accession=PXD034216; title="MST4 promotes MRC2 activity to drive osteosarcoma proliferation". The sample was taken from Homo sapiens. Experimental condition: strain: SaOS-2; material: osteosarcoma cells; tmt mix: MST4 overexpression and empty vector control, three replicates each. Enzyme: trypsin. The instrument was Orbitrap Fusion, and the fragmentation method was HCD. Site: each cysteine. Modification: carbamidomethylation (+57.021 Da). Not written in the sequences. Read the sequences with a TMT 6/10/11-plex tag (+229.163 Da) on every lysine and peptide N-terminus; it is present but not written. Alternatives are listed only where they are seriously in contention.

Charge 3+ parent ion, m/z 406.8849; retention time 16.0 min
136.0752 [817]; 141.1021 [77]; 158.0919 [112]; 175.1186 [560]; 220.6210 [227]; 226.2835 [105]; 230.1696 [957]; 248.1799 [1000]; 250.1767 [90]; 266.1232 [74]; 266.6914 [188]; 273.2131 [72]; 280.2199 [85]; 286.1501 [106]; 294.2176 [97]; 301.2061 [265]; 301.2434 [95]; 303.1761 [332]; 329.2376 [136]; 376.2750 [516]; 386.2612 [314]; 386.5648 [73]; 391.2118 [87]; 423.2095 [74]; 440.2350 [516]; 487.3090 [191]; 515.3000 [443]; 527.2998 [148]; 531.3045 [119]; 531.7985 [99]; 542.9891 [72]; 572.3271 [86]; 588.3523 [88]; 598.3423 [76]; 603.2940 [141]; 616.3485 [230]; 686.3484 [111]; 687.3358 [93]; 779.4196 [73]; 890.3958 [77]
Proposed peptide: VGETYHQR - very high
Molecular formula: C50[13C]4H84N15[15N]O16; Monoisotopic mass: 1217.6356 Da; Backbone bonds with an ion: 7 of 7; Organism: Homo sapiens
Peak identities:
136.0752: Imm-Y
158.0919: y1-NH3
175.1186: y1
220.6210: y3++
230.1696: whole tag
266.1232: internal HQ
286.1501: y2-NH3
301.2434: a1
303.1761: y2
329.2376: b1
386.2612: b2
423.2095: y3-NH3
440.2350: y3
487.3090: a3
515.3000: b3
588.3523: a4
598.3423: b4-H2O
603.2940: y4
616.3485: b4
779.4196: b5